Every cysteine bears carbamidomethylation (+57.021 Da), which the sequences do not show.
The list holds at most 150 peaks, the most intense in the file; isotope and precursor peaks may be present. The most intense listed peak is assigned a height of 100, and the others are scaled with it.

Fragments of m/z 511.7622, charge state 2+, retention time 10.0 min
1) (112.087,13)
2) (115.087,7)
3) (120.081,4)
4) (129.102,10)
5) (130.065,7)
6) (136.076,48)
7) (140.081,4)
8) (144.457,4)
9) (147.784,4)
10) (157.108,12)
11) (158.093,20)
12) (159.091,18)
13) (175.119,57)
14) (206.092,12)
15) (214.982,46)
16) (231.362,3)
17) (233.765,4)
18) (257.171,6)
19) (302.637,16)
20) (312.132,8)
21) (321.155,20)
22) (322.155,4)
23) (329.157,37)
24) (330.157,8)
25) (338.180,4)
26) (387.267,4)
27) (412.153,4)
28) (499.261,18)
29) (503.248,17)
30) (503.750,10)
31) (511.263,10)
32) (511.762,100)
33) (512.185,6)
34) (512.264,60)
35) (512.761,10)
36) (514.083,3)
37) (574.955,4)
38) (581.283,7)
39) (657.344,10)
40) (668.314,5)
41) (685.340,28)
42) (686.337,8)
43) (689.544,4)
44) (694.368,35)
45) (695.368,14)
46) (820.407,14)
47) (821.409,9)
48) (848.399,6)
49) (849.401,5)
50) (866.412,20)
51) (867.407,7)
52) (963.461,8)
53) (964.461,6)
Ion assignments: 175.119 y1 | 338.180 y2 | 581.283 y4 | 694.368 y5 | 866.412 y7 | 329.157 b3 | 499.261 b5 | 685.340 b6 | 848.399 b7 | 157.108 y1-H2O | 158.093 y1-NH3 | 321.155 y2-NH3 | 312.132 b3-NH3 | 668.314 b6-NH3 | 657.344 a6 | 820.407 a7 | 503.248 precursor-NH3++ | 511.762 precursor++ | 112.087 immonium R-NH3 | 136.076 immonium Y | 159.091 immonium W | 322.155 y2-NH3 M+1 | 330.157 b3 M+1 | 503.750 precursor-NH3++ M+1 | 512.264 precursor++ M+1 | 512.761 precursor++ M+2 | 695.368 y5 M+1 | 821.409 a7 M+1 | 849.401 b7 M+1
Candidate: RGDLGWYR (0.99)
Modifications: none; Molecular formula: C46H67N15O12; Calculated mass: 1021.5094 Da; Share of listed intensity explained: 76%; Bond coverage: 6 of 7; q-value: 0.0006; From protein: Uncharacterized protein (LOC100827723, I1IQE0); Taxon: Brachypodium distachyon; Stretches of unproven order: G2-D3

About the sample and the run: Species of origin: Brachypodium distachyon. Sample details: material: leaf; health: healthy; extract: co-immunoprecipitation eluate, in-gel trypsin digest. The digest was prepared with trypsin. Acquired on Q Exactive HF with HCD.